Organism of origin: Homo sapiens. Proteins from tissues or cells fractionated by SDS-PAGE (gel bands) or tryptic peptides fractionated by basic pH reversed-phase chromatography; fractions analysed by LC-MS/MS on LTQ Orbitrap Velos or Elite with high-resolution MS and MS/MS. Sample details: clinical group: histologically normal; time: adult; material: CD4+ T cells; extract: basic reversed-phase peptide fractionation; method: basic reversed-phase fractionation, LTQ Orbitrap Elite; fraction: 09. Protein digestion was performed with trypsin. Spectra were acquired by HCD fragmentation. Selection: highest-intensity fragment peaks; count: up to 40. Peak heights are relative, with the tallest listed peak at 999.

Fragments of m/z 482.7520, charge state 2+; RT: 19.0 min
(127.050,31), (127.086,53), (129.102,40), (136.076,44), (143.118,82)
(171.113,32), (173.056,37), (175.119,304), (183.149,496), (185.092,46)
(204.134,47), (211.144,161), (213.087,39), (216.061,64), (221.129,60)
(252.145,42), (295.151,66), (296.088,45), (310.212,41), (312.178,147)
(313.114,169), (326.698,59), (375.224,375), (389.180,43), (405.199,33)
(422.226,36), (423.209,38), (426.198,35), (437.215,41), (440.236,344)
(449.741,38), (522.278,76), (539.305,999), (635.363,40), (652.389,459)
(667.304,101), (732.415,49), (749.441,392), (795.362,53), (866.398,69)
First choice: [+43.0058]-GDPIVQHR (confidence 99%)
PTMs: carbamylation on the N-terminus
Elemental formula: C40H65N15O13
Monoisotopic mass: 963.4886 Da
Intensity explained: 83%
Protein match: Signal transducer and activator of transcription 3 (STAT3, P40763)
Precursor neutral mass: 963.489 Da
Labelled peaks: 175.119 y1+; 183.149 internal PI-CO; 185.092 internal DP-CO; 211.144 internal PI; 213.087 internal DP; 216.061 b2+; 295.151 y2-NH3+; 310.212 internal PIV; 312.178 y2+; 313.114 b3+; 326.698 y5++; 375.224 y6++; 422.226 y3-H2O+; 423.209 y3-NH3+; 426.198 b4+; 440.236 y3+; 522.278 y4-NH3+; 539.305 y4+; 635.363 y5-NH3+; 652.389 y5+; 732.415 y6-NH3+; 749.441 y6+